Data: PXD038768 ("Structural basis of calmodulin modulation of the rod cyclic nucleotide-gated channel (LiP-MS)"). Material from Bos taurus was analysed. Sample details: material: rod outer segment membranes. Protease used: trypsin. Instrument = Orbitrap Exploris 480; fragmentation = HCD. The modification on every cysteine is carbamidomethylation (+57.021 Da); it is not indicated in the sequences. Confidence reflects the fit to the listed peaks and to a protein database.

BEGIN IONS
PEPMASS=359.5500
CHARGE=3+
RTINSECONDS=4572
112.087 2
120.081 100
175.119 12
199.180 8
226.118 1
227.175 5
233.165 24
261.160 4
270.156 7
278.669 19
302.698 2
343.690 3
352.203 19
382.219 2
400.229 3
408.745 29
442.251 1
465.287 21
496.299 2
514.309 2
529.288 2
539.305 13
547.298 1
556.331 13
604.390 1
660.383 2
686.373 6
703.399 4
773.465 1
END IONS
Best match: FLIFPQRR (very strong)
Modified residues: none; Chemical formula: C52H81N15O10; Theoretical neutral mass: 1075.6291 Da; Precursor error: -0.8 ppm; Matched intensity: 96%; Taxon: Bos taurus; Measured neutral mass: 1075.628 Da; Residues the ladder does not order: P5-R7
Fragment ions: 112.087 = imm. R-NH3 | 120.081 = imm. F | 175.119 = y1 | 199.180 = internal-LI-CO | 226.118 = internal-PQ | 227.175 = internal-LI | 233.165 = a2 | 261.160 = b2 | 270.156 = y4-NH3++ | 278.669 = y4++ | 343.690 = y5-NH3++ | 352.203 = y5++ | 382.219 = internal-PQR | 400.229 = y6-NH3++ | 408.745 = y6++ | 442.251 = y3-NH3 | 465.287 = y7++ | 529.288 = internal-FPQR | 539.305 = y4-NH3 | 556.331 = y4 | 686.373 = y5-NH3 | 703.399 = y5